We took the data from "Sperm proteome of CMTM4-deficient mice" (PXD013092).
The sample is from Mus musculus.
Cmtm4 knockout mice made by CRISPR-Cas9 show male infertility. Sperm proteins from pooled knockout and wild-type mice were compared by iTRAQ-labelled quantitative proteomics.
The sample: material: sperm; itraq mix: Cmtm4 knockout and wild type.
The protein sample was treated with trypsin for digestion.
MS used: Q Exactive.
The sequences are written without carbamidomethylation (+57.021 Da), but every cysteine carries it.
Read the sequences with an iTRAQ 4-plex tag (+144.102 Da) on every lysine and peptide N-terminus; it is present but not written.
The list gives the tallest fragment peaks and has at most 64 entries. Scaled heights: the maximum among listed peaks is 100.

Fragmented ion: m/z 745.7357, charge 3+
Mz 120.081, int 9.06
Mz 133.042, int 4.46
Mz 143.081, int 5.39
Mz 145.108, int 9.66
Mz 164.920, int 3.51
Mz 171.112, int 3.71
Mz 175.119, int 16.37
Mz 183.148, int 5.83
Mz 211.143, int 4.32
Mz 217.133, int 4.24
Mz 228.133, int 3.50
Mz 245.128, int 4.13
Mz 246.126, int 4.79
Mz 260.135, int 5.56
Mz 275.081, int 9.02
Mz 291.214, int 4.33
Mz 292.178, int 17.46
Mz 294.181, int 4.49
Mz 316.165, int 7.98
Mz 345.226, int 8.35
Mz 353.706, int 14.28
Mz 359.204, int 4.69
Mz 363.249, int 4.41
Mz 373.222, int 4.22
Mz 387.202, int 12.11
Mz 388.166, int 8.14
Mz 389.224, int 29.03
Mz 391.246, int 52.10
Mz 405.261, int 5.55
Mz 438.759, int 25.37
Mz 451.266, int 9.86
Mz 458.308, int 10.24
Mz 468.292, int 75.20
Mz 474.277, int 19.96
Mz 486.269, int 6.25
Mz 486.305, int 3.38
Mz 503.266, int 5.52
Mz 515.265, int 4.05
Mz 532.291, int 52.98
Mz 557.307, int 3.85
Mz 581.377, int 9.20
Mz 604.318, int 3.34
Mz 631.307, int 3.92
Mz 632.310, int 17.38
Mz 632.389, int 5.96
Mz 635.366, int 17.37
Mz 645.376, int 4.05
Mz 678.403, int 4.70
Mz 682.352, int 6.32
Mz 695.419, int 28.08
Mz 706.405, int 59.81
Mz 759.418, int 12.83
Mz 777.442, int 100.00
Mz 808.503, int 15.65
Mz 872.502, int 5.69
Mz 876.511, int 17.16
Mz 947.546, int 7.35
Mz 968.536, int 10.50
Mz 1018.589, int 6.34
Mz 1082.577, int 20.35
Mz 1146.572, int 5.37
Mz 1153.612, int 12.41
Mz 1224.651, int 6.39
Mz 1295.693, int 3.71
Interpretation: FVPFAAVAAANCINIPLM[Oxidation]R
Assignment confidence: confident, 99%
Runners-up: n/a
Molecular formula: C99[13C]3H163N26[15N]O25S2 | Monoisotopic mass: 2234.1826 Da | Precursor error: +1.2 ppm | Intensity explained: 76% | Backbone bonds with an ion: 14 of 18 | Order taken from the database: P3-F4, N11-C12, P16-M18
Assignments:
m/z 120.081: imm F
m/z 133.042: imm C(cam)
m/z 143.081: internal AA
m/z 145.108: whole tag
m/z 171.112: internal AV
m/z 175.119: y1
m/z 183.148: internal IP-CO
m/z 211.143: internal IP
m/z 217.133: internal PF-CO
m/z 228.133: internal IN
m/z 245.128: internal PF
m/z 275.081: internal NC
m/z 292.178: b1
m/z 316.165: internal PFA
m/z 363.249: a2
m/z 387.202: internal PFAA
m/z 388.166: internal NCI
m/z 391.246: b2
m/z 468.292: y4-CH4SO
m/z 486.269: internal PFAAV
m/z 515.265: y4-NH3
m/z 532.291: y4
m/z 557.307: internal PFAAVA
m/z 581.377: y5-CH4SO
m/z 635.366: b4
m/z 645.376: y5
m/z 695.419: y6-CH4SO
m/z 706.405: b5
m/z 759.418: y6
m/z 777.442: b6
m/z 808.503: y7-CH4SO
m/z 872.502: y7
m/z 876.511: b7
m/z 947.546: b8
m/z 968.536: y8-CH4SO
m/z 1018.589: b9
m/z 1082.577: y9-CH4SO
m/z 1146.572: y9
m/z 1153.612: y10-CH4SO
m/z 1224.651: y11-CH4SO
m/z 1295.693: y12-CH4SO